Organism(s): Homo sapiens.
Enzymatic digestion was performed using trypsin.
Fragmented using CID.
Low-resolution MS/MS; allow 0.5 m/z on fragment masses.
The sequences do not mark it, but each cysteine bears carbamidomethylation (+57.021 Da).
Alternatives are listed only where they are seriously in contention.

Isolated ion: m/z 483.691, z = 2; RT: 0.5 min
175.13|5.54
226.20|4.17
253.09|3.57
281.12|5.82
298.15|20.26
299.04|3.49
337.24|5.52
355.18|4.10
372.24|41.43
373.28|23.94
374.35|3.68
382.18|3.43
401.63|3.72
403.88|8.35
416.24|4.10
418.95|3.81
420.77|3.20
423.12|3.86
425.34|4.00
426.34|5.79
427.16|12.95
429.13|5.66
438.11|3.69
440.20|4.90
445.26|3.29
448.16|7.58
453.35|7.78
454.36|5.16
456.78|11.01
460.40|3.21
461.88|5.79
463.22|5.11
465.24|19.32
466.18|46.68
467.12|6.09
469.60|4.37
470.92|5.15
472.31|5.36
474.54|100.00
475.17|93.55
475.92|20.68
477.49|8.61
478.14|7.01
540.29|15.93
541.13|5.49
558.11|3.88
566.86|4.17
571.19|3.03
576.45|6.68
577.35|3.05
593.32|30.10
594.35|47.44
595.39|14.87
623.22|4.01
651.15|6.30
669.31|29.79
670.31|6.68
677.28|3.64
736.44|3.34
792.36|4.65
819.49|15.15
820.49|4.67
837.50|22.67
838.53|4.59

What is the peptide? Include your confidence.
CHESYDR
Estimated confidence: 99%
Runners-up: -

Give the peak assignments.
{"y1": 175.13, "b2": 298.15, "y6^2+": 403.88, "b3": 427.16, "y3": 453.35, "precursor-H2O^2+": 474.54, "y4": 540.29, "y4 isotope": 541.13, "y5": 669.31, "y5 isotope": 670.31, "b5": 677.28, "b6": 792.36}

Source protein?
Mannosyl-oligosaccharide 1,2-alpha-mannosidase IB (MAN1A2, O60476), residues 494 to 500.

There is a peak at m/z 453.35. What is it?
m/z 453.35: y3, the last 3 residues (YDR), charge 1+.